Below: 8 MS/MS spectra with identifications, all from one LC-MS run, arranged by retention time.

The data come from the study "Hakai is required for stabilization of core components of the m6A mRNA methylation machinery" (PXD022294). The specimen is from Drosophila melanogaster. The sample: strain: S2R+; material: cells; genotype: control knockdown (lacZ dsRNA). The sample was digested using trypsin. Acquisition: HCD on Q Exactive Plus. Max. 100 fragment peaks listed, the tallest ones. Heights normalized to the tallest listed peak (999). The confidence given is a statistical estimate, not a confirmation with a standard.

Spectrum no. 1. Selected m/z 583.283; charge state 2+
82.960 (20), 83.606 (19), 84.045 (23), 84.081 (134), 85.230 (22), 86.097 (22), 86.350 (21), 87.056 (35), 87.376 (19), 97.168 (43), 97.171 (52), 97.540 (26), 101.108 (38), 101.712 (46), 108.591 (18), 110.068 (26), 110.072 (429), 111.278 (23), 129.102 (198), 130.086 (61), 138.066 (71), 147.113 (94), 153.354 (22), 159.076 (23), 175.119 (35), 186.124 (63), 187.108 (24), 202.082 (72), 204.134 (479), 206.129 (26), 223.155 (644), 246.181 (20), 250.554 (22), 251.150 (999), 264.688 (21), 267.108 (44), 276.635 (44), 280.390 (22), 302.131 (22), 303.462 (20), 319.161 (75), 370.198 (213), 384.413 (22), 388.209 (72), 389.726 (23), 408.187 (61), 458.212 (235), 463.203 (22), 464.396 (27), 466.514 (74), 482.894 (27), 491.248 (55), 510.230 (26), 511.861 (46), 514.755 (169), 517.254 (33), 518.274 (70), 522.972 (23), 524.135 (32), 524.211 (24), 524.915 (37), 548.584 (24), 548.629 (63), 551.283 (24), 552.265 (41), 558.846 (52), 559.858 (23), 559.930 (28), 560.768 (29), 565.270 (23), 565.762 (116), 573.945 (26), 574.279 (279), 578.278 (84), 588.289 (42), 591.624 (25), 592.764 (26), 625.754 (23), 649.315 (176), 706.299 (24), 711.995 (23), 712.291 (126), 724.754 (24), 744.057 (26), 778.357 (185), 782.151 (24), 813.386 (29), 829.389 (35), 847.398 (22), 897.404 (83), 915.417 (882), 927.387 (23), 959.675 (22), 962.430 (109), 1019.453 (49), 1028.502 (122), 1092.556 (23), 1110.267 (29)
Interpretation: HLHEASATDGK - 0.99
Mods: none
Molecular formula: C48H76N16O18
Monoisotopic mass: 1164.5523 Da
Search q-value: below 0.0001
Species: Drosophila melanogaster
Assignments: 147.113 (y1) | 204.134 (y2) | 319.161 (y3) | 491.248 (y5) | 578.278 (y6) | 649.315 (y7) | 778.357 (y8) | 915.417 (y9) | 458.212 (y9 2+) | 1028.502 (y10) | 514.755 (y10 2+) | 251.150 (b2) | 388.209 (b3) | 517.254 (b4) | 588.289 (b5) | 847.398 (b8) | 962.430 (b9) | 1019.453 (b10) | 510.230 (b10 2+) | 129.102 (y1-H2O) | 130.086 (y1-NH3) | 186.124 (y2-H2O) | 187.108 (y2-NH3) | 302.131 (y3-NH3) | 897.404 (y9-H2O) | 370.198 (b3-H2O) | 829.389 (b8-H2O) | 223.155 (a2) | 574.279 (precursor-H2O 2+) | 159.076 (internal AS) | 267.108 (internal HE) | 84.045 (Imm-E-H2O) | 84.081 (Imm-K-NH3) | 86.097 (Imm-L/I) | 101.108 (Imm-K) | 110.072 (Imm-H)

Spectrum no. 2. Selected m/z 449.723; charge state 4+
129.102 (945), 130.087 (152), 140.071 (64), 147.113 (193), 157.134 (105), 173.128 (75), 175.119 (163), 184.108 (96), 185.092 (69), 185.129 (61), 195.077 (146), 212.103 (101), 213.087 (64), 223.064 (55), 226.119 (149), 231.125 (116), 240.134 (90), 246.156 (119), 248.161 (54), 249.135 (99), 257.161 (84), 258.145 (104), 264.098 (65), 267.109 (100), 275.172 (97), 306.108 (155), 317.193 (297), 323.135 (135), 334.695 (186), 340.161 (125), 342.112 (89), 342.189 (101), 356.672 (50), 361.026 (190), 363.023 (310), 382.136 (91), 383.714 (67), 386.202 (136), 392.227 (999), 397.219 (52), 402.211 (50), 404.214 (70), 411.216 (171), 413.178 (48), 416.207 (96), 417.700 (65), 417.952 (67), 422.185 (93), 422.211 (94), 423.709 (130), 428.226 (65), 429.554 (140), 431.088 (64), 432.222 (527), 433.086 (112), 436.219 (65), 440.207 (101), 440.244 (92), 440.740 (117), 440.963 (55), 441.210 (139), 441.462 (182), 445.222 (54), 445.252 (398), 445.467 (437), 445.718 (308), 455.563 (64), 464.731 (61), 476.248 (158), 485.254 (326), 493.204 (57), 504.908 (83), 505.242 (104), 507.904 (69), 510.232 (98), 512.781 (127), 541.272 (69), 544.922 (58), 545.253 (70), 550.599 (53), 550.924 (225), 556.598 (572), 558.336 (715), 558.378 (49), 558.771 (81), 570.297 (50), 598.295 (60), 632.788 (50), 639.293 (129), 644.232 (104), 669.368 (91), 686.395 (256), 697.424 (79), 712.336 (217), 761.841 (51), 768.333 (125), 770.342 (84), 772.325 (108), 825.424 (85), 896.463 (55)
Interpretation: KHEDFDKAINGHEQK - 0.99
Mods: none
Molecular formula: C77H118N24O26
Monoisotopic mass: 1794.8649 Da
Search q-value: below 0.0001
Species: Drosophila melanogaster
Assignments: 147.113 (y1) | 275.172 (y2) | 404.214 (y3) | 541.272 (y4) | 598.295 (y5) | 712.336 (y6) | 356.672 (y6 2+) | 825.424 (y7) | 896.463 (y8) | 512.781 (y9 2+) | 342.189 (y9 3+) | 570.297 (y10 2+) | 429.554 (y11 3+) | 556.598 (y14 3+) | 417.700 (y14 4+) | 510.232 (b4) | 772.325 (b6) | 507.904 (b13 3+) | 550.599 (b14 3+) | 129.102 (y1-H2O) | 130.087 (y1-NH3) | 257.161 (y2-H2O) | 258.145 (y2-NH3) | 386.202 (y3-H2O) | 249.135 (b2-NH3) | 493.204 (b4-NH3) | 639.293 (b5-H2O) | 445.222 (precursor-H2O 4+) | 445.467 (precursor-NH3 4+) | 382.136 (internal HED) | 422.211 (internal INGH) | 417.952 (y14 4+ iso1) | 445.718 (precursor-NH3 4+ iso1)

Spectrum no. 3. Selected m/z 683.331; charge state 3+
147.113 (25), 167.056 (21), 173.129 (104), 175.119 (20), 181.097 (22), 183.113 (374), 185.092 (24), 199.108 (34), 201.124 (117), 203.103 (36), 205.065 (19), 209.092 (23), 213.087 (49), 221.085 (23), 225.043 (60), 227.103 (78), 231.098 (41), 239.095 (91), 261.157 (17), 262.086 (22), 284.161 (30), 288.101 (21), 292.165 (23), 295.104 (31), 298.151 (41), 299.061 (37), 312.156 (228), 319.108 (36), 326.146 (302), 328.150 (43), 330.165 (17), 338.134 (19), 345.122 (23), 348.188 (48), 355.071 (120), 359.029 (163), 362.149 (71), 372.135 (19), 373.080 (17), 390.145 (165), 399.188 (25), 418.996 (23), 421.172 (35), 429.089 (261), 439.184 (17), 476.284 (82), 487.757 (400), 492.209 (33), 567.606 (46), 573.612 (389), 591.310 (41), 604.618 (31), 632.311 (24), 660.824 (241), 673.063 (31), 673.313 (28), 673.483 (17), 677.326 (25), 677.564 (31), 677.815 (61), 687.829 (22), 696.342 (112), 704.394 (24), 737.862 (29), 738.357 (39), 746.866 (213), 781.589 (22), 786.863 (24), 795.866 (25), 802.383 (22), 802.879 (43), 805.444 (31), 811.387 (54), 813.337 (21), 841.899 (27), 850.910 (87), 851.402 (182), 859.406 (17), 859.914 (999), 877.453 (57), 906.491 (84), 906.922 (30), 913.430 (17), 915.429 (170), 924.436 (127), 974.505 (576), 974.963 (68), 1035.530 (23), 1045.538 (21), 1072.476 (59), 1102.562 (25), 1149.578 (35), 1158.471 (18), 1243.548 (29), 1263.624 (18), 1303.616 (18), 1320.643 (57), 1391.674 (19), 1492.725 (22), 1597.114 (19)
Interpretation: VTEPETAGNNETTLDKSNK - 0.99
Mods: none
Molecular formula: C83H138N24O36
Monoisotopic mass: 2046.9706 Da
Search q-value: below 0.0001
Species: Drosophila melanogaster
Assignments: 147.113 (y1) | 261.157 (y2) | 348.188 (y3) | 476.284 (y4) | 591.310 (y5) | 704.394 (y6) | 805.444 (y7) | 906.491 (y8) | 1035.530 (y9) | 1149.578 (y10) | 1263.624 (y11) | 632.311 (y11 2+) | 1320.643 (y12) | 660.824 (y12 2+) | 1391.674 (y13) | 696.342 (y13 2+) | 1492.725 (y14) | 746.866 (y14 2+) | 811.387 (y15 2+) | 859.914 (y16 2+) | 573.612 (y16 3+) | 924.436 (y17 2+) | 974.963 (y18 2+) | 201.124 (b2) | 330.165 (b3) | 1243.548 (b12) | 850.910 (b16 2+) | 1303.616 (y12-NH3) | 687.829 (y13-NH3 2+) | 737.862 (y14-H2O 2+) | 738.357 (y14-NH3 2+) | 802.383 (y15-H2O 2+) | 802.879 (y15-NH3 2+) | 851.402 (y16-NH3 2+) | 915.429 (y17-H2O 2+) | 183.113 (b2-H2O) | 312.156 (b3-H2O) | 841.899 (b16-H2O 2+) | 173.129 (a2) | 677.326 (precursor-H2O 3+) | 185.092 (internal TT-H2O) | 199.108 (internal EP-CO) | 203.103 (internal TT) | 209.092 (internal EP-H2O) | 213.087 (internal TE-H2O) | 227.103 (internal EP) | 231.098 (internal TE) | 328.150 (internal TEP) | 399.188 (internal PETA)
Likely co-fragmented peptide: GGM[Oxidation]GAPPQSGYVAR (2+, m/z 682.33): 175.119 (y1) | 262.086 (b3) | 319.108 (b4) | 390.145 (b5) | 877.453 (y8) | 974.505 (y9) | 1045.538 (y10) | 1102.562 (y11)

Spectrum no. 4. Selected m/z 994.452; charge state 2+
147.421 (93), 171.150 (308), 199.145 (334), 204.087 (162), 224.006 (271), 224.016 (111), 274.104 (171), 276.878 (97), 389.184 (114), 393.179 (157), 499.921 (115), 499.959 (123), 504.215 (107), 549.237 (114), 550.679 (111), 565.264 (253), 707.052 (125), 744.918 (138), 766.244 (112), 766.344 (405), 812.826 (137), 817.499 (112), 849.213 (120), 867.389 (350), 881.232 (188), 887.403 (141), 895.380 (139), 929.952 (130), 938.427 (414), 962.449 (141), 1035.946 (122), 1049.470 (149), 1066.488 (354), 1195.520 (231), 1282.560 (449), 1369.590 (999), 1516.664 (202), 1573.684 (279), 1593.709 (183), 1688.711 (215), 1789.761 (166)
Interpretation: VVTDGFSSEQATSNSAEMK - 0.99
Mods: none
Molecular formula: C81H130N22O34S
Monoisotopic mass: 1986.8841 Da
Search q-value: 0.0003
Species: Drosophila melanogaster
Assignments: 565.264 (y5) | 766.344 (y7) | 867.389 (y8) | 938.427 (y9) | 1066.488 (y10) | 1195.520 (y11) | 1282.560 (y12) | 1369.590 (y13) | 1516.664 (y14) | 1573.684 (y15) | 1688.711 (y16) | 1789.761 (y17) | 895.380 (y17 2+) | 199.145 (b2) | 389.184 (y3-H2O) | 1049.470 (y10-NH3) | 171.150 (a2) | 274.104 (internal TDG)

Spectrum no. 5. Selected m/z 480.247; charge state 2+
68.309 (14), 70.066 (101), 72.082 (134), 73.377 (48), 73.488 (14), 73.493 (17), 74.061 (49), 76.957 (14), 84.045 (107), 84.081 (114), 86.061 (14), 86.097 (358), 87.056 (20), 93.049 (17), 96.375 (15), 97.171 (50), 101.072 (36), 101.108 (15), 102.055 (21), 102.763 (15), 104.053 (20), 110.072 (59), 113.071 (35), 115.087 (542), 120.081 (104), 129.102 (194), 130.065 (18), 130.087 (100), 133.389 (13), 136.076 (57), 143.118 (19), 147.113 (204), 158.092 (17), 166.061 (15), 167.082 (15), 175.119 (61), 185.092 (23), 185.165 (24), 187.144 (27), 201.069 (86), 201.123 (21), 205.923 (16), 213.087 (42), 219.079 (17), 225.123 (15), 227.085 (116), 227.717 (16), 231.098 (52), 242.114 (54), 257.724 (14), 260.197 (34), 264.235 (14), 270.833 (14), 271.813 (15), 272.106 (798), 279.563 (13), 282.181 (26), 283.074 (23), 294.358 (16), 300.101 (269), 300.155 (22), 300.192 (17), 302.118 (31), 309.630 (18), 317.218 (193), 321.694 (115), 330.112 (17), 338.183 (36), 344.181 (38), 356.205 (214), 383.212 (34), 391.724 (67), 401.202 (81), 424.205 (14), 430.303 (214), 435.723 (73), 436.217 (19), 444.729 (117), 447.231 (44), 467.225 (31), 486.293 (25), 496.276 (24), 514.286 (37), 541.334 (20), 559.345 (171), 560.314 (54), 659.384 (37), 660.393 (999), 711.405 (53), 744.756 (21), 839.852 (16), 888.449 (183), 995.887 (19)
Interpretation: AC[Nethylmaleimide]TELGIK - 0.99
Mods: N-ethylmaleimide on C2
Molecular formula: C41H70N10O14S
Monoisotopic mass: 958.4794 Da
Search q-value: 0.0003
Species: Drosophila melanogaster
Assignments: 147.113 (y1) | 260.197 (y2) | 317.218 (y3) | 430.303 (y4) | 559.345 (y5) | 660.393 (y6) | 888.449 (y7) | 444.729 (y7 2+) | 300.101 (b2) | 129.102 (y1-H2O) | 130.087 (y1-NH3) | 300.192 (y3-NH3) | 541.334 (y5-H2O) | 321.694 (y6-H2O 2+) | 435.723 (y7-H2O 2+) | 436.217 (y7-NH3 2+) | 272.106 (a2) | 213.087 (internal TE-H2O) | 231.098 (internal TE) | 300.155 (internal ELG) | 302.118 (internal C[Nethylmaleimide]T-CO) | 330.112 (internal C[Nethylmaleimide]T) | 344.181 (internal TEL) | 401.202 (internal TELG) | 74.061 (Imm-T) | 84.045 (Imm-E-H2O) | 84.081 (Imm-K-NH3) | 86.097 (Imm-L/I) | 101.108 (Imm-K) | 102.055 (Imm-E)

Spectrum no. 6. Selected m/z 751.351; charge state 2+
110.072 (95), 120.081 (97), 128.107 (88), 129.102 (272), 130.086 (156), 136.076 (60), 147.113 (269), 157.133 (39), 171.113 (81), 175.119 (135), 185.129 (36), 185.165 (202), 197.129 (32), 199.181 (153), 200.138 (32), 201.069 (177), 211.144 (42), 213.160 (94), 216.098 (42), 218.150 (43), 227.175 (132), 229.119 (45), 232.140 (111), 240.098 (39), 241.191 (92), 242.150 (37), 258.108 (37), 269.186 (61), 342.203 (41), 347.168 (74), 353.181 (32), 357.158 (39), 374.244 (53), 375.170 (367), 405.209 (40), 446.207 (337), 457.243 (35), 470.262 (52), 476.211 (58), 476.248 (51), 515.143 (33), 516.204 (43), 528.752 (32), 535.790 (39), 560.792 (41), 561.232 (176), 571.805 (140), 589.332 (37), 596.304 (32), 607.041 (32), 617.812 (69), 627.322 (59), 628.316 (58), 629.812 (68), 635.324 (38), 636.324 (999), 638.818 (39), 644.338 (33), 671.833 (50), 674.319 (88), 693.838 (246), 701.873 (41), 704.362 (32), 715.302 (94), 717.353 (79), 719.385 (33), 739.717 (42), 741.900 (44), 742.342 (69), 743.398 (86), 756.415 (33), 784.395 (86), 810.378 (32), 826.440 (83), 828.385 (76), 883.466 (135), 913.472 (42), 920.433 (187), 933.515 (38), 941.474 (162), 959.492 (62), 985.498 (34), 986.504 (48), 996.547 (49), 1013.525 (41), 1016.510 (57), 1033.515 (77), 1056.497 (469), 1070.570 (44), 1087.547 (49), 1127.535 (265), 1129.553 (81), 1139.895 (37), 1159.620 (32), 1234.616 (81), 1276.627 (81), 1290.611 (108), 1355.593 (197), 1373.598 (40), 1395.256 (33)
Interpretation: DDERAQLLDAC[Nethylmaleimide]K - 0.99
Mods: N-ethylmaleimide on C11
Molecular formula: C61H100N18O24S
Monoisotopic mass: 1500.6879 Da
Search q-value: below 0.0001
Assignments: 147.113 (y1) | 375.170 (y2) | 446.207 (y3) | 561.232 (y4) | 674.319 (y5) | 986.504 (y8) | 571.805 (y9 2+) | 636.324 (y10 2+) | 693.838 (y11 2+) | 516.204 (b4) | 715.302 (b6) | 828.385 (b7) | 941.474 (b8) | 1056.497 (b9) | 528.752 (b9 2+) | 1127.535 (b10) | 1355.593 (b11) | 129.102 (y1-H2O) | 130.086 (y1-NH3) | 357.158 (y2-H2O) | 627.322 (y10-H2O 2+) | 810.378 (b7-H2O) | 913.472 (a8) | 742.342 (precursor-H2O 2+) | 199.181 (internal LL-CO) | 227.175 (internal LL) | 229.119 (internal LD) | 242.150 (internal QL)
Likely co-fragmented peptide: VIEQLSEDLAGNSK (2+, m/z 751.89): 213.160 (b2) | 342.203 (b3) | 405.209 (y4) | 470.262 (b4) | 476.248 (y5) | 589.332 (y6) | 704.362 (y7) | 920.433 (y9) | 1033.515 (y10) | 1290.611 (y12)

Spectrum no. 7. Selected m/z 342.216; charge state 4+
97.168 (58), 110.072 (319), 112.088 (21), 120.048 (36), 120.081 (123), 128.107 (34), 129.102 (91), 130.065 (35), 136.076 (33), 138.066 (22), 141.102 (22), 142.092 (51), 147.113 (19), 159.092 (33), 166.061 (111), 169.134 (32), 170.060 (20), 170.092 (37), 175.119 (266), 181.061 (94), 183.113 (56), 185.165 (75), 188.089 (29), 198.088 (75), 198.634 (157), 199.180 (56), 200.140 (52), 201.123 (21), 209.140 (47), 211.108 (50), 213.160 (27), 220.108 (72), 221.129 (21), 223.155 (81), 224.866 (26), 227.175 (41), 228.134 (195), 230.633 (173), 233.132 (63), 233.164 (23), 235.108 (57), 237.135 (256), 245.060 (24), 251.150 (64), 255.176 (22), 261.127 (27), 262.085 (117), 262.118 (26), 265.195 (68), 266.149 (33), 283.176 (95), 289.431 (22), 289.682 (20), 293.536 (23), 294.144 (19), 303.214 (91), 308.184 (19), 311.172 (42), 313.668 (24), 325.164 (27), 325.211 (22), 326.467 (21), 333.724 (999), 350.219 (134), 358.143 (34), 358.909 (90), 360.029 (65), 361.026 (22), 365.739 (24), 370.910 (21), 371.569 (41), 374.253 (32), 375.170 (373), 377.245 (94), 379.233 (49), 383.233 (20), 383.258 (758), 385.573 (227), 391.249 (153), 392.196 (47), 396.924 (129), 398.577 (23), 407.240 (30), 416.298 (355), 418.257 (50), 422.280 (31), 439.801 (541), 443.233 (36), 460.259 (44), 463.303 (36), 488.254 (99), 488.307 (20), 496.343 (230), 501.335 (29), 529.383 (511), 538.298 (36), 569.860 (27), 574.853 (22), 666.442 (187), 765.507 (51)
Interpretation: LNM[Oxidation]ILVHILKR - 0.99
Mods: oxidation on M3
Molecular formula: C62H112N18O14S
Monoisotopic mass: 1364.8326 Da
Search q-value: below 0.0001
Species: Drosophila melanogaster
Assignments: 175.119 (y1) | 303.214 (y2) | 416.298 (y3) | 529.383 (y4) | 265.195 (y4 2+) | 666.442 (y5) | 333.724 (y5 2+) | 765.507 (y6) | 383.258 (y6 2+) | 439.801 (y7 2+) | 293.536 (y7 3+) | 496.343 (y8 2+) | 569.860 (y9 2+) | 418.257 (y10 3+) | 228.134 (b2) | 375.170 (b3) | 488.254 (b4) | 325.211 (y5-NH3 2+) | 211.108 (b2-NH3) | 311.172 (b3-CH4SO) | 358.143 (b3-NH3) | 200.140 (a2) | 460.259 (a4) | 185.165 (internal LV-CO) | 199.180 (internal IL-CO) | 209.140 (internal VH-CO) | 213.160 (internal LV) | 223.155 (internal HI-CO) | 227.175 (internal IL) | 233.132 (internal M[Oxidation]I-CO) | 237.135 (internal VH) | 251.150 (internal HI) | 261.127 (internal M[Oxidation]I) | 262.085 (internal NM[Oxidation]) | 350.219 (internal LVH) | 463.303 (internal ILVH) | 110.072 (Imm-H) | 112.088 (Imm-R-NH3)

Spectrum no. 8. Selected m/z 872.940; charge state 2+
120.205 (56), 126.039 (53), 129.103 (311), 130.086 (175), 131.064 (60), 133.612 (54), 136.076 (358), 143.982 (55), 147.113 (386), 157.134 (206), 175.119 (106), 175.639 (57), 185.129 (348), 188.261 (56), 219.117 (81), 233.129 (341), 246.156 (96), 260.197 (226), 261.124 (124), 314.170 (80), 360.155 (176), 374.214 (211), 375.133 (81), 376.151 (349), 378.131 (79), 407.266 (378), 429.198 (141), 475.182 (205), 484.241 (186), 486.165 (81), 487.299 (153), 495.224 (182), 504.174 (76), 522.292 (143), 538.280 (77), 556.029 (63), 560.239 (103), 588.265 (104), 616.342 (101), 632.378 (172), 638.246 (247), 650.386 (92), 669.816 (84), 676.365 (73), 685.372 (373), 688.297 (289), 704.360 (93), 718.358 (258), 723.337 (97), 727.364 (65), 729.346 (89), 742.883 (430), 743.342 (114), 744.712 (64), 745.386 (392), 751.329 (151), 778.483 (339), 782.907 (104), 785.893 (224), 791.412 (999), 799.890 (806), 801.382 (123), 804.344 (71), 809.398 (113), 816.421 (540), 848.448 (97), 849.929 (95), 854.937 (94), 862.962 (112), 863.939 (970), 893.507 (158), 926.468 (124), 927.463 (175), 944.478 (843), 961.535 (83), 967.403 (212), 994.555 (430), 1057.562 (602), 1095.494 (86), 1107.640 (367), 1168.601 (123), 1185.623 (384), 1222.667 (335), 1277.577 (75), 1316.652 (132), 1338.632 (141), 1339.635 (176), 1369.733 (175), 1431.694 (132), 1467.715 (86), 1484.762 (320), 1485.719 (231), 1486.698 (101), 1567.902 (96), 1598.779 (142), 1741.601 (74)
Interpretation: YPDFDLTDKKDFIK - 0.99
Mods: none
Molecular formula: C82H121N17O25
Monoisotopic mass: 1743.8720 Da
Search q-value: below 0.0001
Assignments: 147.113 (y1) | 260.197 (y2) | 407.266 (y3) | 522.292 (y4) | 650.386 (y5) | 778.483 (y6) | 893.507 (y7) | 994.555 (y8) | 1107.640 (y9) | 1222.667 (y10) | 1369.733 (y11) | 685.372 (y11 2+) | 1484.762 (y12) | 742.883 (y12 2+) | 791.412 (y13 2+) | 261.124 (b2) | 376.151 (b3) | 638.246 (b5) | 751.329 (b6) | 967.403 (b8) | 1095.494 (b9) | 1338.632 (b11) | 669.816 (b11 2+) | 743.342 (b12 2+) | 1598.779 (b13) | 799.890 (b13 2+) | 129.103 (y1-H2O) | 130.086 (y1-NH3) | 632.378 (y5-H2O) | 676.365 (y11-H2O 2+) | 233.129 (a2) | 723.337 (a6) | 863.939 (precursor-H2O 2+) | 360.155 (internal PDF) | 378.131 (internal DFD) | 475.182 (internal PDFD) | 588.265 (internal PDFDL) | 136.076 (Imm-Y) | 1339.635 (b11 iso1)